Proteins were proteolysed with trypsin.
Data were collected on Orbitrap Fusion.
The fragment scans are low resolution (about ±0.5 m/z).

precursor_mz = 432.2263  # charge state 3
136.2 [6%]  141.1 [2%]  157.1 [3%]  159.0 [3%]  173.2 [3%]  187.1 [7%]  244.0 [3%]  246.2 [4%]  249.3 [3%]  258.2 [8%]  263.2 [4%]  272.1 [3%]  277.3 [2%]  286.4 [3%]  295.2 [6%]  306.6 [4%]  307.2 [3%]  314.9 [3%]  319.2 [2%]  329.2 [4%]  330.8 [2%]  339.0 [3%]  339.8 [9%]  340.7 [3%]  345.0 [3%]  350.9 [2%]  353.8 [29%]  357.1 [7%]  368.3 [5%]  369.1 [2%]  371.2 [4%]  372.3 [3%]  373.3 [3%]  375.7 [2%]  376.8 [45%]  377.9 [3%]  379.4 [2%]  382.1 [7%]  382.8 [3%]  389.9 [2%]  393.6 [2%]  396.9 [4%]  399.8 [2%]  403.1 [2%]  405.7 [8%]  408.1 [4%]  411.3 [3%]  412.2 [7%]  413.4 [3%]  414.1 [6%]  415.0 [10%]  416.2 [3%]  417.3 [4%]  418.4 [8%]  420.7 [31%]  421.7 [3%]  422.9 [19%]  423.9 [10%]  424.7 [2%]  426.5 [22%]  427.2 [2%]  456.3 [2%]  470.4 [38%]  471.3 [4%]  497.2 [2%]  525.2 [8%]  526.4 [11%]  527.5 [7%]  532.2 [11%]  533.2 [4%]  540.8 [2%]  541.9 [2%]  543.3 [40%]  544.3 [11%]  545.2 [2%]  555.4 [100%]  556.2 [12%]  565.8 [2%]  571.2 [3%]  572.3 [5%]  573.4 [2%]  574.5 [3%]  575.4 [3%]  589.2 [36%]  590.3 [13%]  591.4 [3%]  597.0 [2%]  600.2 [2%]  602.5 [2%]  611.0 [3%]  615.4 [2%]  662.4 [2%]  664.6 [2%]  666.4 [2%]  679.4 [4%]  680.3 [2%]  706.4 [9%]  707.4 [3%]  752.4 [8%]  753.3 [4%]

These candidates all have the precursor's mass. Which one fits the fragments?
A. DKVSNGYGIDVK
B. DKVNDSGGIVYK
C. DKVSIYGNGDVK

Answer: C, DKVSIYGNGDVK.

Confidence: 99%
Labelled peaks: 376.8 [y7^2+], 543.3 [b5], 589.2 [y6], 353.8 [b6^2+], 426.5 [prec-H2O^3+], 544.3 [b5 iso1], 526.4 [y10^2+], 532.2 [y5], 706.4 [b6], 752.4 [y7], 533.2 [y5 iso1], 753.3 [y7 iso1], 246.2 [y2], 707.4 [b6 iso1], 244.0 [b2]